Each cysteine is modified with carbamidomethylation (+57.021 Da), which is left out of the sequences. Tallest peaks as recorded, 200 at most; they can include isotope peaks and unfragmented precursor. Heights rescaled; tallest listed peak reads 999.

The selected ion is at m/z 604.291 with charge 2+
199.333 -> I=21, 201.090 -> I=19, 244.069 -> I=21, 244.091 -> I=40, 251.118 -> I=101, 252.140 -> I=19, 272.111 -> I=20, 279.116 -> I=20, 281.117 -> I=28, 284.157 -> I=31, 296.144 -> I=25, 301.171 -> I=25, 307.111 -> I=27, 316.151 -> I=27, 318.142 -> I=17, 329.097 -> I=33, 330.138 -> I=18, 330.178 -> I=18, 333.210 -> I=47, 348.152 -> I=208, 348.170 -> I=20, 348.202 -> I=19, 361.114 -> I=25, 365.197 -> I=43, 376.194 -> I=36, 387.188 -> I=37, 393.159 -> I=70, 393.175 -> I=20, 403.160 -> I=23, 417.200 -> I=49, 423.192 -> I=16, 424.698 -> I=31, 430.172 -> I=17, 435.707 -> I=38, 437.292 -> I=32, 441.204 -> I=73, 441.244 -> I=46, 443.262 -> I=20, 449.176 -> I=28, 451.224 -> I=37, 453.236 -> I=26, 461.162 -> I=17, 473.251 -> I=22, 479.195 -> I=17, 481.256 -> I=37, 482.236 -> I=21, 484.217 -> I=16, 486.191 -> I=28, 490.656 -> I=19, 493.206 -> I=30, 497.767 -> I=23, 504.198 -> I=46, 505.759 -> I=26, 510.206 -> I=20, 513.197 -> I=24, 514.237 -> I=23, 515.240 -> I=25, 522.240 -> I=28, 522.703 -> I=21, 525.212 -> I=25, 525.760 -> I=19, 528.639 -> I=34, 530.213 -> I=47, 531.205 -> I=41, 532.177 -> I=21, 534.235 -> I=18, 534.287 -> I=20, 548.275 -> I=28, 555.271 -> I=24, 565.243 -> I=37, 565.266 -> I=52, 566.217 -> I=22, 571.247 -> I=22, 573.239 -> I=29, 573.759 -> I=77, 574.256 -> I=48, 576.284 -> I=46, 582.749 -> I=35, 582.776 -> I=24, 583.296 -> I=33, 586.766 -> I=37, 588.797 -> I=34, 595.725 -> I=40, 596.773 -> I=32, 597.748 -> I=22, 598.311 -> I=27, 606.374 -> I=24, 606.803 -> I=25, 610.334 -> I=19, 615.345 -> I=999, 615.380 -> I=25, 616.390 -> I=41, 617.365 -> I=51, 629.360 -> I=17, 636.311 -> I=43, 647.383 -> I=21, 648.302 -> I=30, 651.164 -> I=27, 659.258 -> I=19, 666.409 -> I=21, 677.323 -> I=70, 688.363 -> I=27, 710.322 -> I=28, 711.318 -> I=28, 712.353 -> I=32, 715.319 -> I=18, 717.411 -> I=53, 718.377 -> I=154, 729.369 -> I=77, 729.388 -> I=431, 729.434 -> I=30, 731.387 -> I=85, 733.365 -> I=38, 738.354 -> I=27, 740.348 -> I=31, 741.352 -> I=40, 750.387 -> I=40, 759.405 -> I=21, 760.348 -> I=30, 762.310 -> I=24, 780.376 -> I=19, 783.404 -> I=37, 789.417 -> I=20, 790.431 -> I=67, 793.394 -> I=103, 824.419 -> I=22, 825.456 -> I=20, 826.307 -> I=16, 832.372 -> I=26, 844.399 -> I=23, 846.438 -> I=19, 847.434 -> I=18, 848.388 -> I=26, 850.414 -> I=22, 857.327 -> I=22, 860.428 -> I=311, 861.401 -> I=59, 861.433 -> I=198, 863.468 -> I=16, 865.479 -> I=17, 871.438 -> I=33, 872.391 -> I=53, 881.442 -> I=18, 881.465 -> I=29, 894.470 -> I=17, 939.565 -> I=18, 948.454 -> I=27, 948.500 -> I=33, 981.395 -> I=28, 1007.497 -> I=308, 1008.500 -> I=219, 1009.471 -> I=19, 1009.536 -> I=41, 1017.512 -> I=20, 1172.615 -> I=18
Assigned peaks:
internal FM 279.116
y3 333.210
b3 348.152
y7++ 365.197
internal FMN 393.159
y4-H2O 443.262
b4 479.195
y6 615.345
y7 729.388
y8 860.428
y8 13C 861.433
y9 1007.497
y9 13C 1008.500
Best candidate: AEFMNPGQSVK
Certainty: high
Other possibilities: none
Share of listed intensity explained: 39%; Backbone bonds with an ion: 5 of 10; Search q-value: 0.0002; From protein: Cysteine synthase (CCNA_01493, A0A0H3C9I7); Species: Caulobacter vibrioides; Residues the ladder does not order: A1-E2, P6-Q8, S9-K11

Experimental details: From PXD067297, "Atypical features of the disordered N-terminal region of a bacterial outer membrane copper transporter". This one is from Caulobacter vibrioides NA1000. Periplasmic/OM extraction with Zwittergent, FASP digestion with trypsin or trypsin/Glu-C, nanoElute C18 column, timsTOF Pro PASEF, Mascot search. Recorded for this sample: strain: NA1000; medium: PYE. Proteolytic enzyme: trypsin. Measurements were performed with timsTOF Pro as the instrument.